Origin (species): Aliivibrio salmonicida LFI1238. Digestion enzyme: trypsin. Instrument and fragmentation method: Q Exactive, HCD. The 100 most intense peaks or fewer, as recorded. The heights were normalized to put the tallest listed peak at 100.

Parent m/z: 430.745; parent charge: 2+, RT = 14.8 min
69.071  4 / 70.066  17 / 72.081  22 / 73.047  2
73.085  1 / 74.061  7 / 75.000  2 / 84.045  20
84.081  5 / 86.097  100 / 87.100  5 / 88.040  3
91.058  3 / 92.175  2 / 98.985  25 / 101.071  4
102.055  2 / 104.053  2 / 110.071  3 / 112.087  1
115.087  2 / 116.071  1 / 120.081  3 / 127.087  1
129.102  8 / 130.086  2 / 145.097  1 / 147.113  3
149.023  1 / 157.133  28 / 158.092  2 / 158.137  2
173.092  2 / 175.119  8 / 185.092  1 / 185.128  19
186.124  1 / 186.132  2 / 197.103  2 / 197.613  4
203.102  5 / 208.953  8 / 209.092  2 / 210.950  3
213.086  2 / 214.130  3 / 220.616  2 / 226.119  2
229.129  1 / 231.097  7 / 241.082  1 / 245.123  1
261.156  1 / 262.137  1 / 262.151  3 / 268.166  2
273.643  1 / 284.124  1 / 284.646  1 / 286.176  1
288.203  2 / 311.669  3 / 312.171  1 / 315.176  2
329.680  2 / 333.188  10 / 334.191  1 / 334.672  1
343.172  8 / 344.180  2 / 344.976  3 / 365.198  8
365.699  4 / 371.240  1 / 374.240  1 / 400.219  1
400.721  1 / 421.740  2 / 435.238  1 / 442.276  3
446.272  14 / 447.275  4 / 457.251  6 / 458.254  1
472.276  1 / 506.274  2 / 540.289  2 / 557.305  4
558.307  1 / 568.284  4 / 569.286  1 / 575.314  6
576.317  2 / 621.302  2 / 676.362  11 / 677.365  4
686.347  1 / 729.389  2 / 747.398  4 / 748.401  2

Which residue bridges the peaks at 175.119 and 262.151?
Gap: 87.032 | Match: serine (S) | Residue mass: 87.032

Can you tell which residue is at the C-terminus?
Arginine, written R.

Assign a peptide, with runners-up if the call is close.
IATEIASR (very strong, 99%)

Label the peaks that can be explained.
74.06 Imm-T; 84.05 Imm-E-H2O; 86.10 Imm-L/I; 87.10 Imm-L/I iso1; 102.06 Imm-E; 112.09 Imm-R-NH3; 145.10 int AT-CO; 157.13 a2; 158.09 y1-NH3; 158.14 a2 iso1; 173.09 int AT; 175.12 y1; 185.13 b2; 186.13 b2 iso1; 203.10 int TE-CO; 213.09 int TE-H2O; 231.10 int TE; 245.12 y2-NH3; 262.15 y2; 268.17 b3-H2O; 286.18 b3; 315.18 y3-H2O; 329.68 y6-H2O(2+); 333.19 y3; 334.19 y3 iso1; 344.18 int TEI; 365.20 y7-H2O(2+); 365.70 y7-H2O(2+) iso1; 421.74 p-H2O(2+); 446.27 y4; 447.28 y4 iso1; 557.31 y5-H2O; 558.31 y5-H2O iso1; 575.31 y5; 576.32 y5 iso1; 676.36 y6; 677.37 y6 iso1; 729.39 y7-H2O; 747.40 y7; 748.40 y7 iso1
Likely also present: GREPQVDAM[Oxidation]LR, 3+, precursor 429.89. Ions: 214.13 b2; 288.20 y2; 343.17 b3; 435.24 y3; 506.27 y4; 568.28 b5; 621.30 y5